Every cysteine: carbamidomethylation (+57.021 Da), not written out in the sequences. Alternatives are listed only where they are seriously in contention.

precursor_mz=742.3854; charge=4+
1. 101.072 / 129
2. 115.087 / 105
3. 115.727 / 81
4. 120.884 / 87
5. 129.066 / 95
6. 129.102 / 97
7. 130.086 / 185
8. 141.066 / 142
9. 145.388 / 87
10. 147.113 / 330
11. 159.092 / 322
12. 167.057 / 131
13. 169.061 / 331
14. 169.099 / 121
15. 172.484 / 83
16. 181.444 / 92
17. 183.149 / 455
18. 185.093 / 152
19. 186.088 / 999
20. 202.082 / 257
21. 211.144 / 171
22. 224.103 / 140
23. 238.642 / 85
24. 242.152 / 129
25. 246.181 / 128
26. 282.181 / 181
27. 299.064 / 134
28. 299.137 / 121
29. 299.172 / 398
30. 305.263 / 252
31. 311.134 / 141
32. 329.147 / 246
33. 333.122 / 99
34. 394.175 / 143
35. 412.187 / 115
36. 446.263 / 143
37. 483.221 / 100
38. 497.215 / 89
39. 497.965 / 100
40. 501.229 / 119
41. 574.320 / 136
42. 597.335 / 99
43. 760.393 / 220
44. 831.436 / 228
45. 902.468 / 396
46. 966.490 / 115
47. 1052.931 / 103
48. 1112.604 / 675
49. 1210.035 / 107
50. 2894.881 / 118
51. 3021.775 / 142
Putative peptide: GQLQGLIDSAVSNAPSGSTAPLAAWQEAVK [fairly high]
Modifications: none | Precursor error: -0.7 ppm | Backbone bonds with an ion: 11 of 29 | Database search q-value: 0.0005 | Protein match: Phasin (phaP2, Q7WXD2) | Position in protein: 111-140 | Precursor neutral mass: 2965.512 Da
Peak identities: 101.07 (Imm-Q) | 129.10 (y1-H2O) | 130.09 (y1-NH3) | 147.11 (y1) | 159.09 (Imm-W) | 169.06 (b2-NH3) | 169.10 (internal-AP) | 183.15 (internal-PL-CO) | 185.09 (internal-PS) | 186.09 (b2) | 202.08 (internal-SN) | 211.14 (internal-PL) | 242.15 (internal-QL) | 246.18 (y2) | 282.18 (internal-APL) | 299.17 (b3) | 311.13 (internal-QEA-H2O) | 329.15 (internal-QEA) | 446.26 (y4) | 501.23 (internal-PSGSTA) | 574.32 (y5) | 597.34 (b6) | 760.39 (y6) | 831.44 (y7) | 902.47 (y8) | 966.49 (b10-NH3) | 1112.60 (y10)

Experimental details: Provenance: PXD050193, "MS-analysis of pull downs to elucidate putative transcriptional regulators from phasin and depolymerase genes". The sample was taken from Cupriavidus necator H16. Sample details: strain: Re2058/pCB113 (derived from H16); material: promoter pull-down eluate from crude protein extract; medium: mineral salts medium with canola oil and urea; treatment: promoter DNA pull-down. Proteins were proteolysed with trypsin. The spectra were recorded on Q Exactive HF. Multiply charged fragments may be listed at their singly charged m/z, since the data were charge-deconvoluted.